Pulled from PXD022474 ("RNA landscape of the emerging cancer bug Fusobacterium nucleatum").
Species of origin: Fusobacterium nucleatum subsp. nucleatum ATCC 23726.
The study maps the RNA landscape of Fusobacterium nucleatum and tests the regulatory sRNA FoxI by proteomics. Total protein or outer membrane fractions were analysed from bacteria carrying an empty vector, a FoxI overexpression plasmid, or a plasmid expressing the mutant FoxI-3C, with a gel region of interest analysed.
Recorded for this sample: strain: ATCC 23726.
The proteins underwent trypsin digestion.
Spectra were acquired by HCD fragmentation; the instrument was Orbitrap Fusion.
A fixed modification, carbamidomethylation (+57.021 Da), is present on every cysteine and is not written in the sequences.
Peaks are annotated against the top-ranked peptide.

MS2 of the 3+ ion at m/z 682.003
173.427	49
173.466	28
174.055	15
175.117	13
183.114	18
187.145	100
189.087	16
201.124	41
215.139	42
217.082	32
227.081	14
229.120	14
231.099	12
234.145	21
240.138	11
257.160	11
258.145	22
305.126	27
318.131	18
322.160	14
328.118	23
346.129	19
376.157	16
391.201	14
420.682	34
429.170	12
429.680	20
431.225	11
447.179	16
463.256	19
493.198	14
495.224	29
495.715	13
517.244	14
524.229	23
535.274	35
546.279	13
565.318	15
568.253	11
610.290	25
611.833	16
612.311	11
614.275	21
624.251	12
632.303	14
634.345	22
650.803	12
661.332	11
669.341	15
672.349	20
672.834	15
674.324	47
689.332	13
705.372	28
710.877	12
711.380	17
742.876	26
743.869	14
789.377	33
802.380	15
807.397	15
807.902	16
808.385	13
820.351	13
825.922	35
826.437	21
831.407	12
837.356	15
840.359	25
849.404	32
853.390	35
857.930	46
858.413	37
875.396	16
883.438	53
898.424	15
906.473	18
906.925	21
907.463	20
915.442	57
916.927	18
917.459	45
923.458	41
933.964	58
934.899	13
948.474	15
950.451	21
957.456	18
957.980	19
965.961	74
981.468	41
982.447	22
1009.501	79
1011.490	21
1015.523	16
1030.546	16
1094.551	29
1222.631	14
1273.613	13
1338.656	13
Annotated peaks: 463.256 (y_4), 610.290 (y_5), 981.468 (y_8), 1094.551 (y_9), 611.833 (y_10++), 669.341 (y_11++), 742.876 (y_12++), 807.397 (y_13++), 857.930 (y_14++), 915.442 (y_15++), 965.961 (y_16++), 215.139 (b_2), 950.451 (b_8), 257.160 (y_2-H2O), 258.145 (y_2-NH3), 789.377 (y_7-CH4SO), 710.877 (y_12-CH4SO++), 825.922 (y_14-CH4SO++), 849.404 (y_14-NH3++), 883.438 (y_15-CH4SO++), 906.925 (y_15-NH3++), 933.964 (y_16-CH4SO++), 957.456 (y_16-NH3++), 187.145 (a_2), 318.131 (internal TDT), 346.129 (internal DTE), 391.201 (internal FDK), 493.198 (internal DTEF), 711.380 (y_12-CH4SO++ 13C), 807.902 (y_13++ 13C)
Rank 1: ITDTEFDKIKNEM[Oxidation]STQK
Chance of being right: 0.99
Competing matches: none in contention
Mods: oxidation on M13
Chemical formula: C86H142N22O33S
Matched intensity: 39%
Protein's organism: Fusobacterium nucleatum
Residues the ladder does not order: K10-E12, S14-K17